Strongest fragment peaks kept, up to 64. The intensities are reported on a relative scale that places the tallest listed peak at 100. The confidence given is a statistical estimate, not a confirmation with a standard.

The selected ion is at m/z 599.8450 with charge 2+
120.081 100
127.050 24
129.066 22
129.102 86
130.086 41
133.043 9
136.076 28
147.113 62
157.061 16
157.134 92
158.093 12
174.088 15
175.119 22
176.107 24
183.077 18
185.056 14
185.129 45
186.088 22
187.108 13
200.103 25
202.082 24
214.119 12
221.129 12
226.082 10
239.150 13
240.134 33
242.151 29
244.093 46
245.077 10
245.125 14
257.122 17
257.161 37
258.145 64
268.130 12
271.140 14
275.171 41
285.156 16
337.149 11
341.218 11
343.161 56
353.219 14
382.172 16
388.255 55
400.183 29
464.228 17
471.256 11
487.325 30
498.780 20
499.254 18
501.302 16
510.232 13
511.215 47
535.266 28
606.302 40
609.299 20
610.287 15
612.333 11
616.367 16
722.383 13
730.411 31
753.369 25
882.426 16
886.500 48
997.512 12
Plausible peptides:
1. IAQGVNEVLQK, 99%
Modified residues: none
Precursor mass error: +3.1 ppm
Intensity explained: 47%
Cleavages seen: 8 of 10
Precursor neutral mass: 1197.675 Da
Fragment matches: 129.102: y1-H2O | 130.086: y1-NH3 | 147.113: y1 | 157.134: a2 | 185.129: b2 | 257.122: AQG internal | 257.161: y2-H2O | 258.145: y2-NH3 | 271.140: GVN internal | 275.171: y2 | 285.156: QGV internal | 341.218: VLQ internal | 343.161: VNE internal | 388.255: y3 | 400.183: GVNE internal | 487.325: y4 | 498.780: y9-H2O++ | 616.367: y5 | 730.411: y6 | 886.500: y8

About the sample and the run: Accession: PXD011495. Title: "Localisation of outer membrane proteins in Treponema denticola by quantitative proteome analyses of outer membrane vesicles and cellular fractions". This sample is of Treponema denticola ATCC 35405 origin. Label-free proteomics of Treponema denticola outer membrane vesicles and cellular fractions to localise outer membrane proteins and lipoproteins. Whole cell samples are compared with other fractions across replicates. The sample: strain: ATCC 35405. Peptides were produced with trypsin as the protease. Note that the data were acquired on Q Exactive with HCD fragmentation.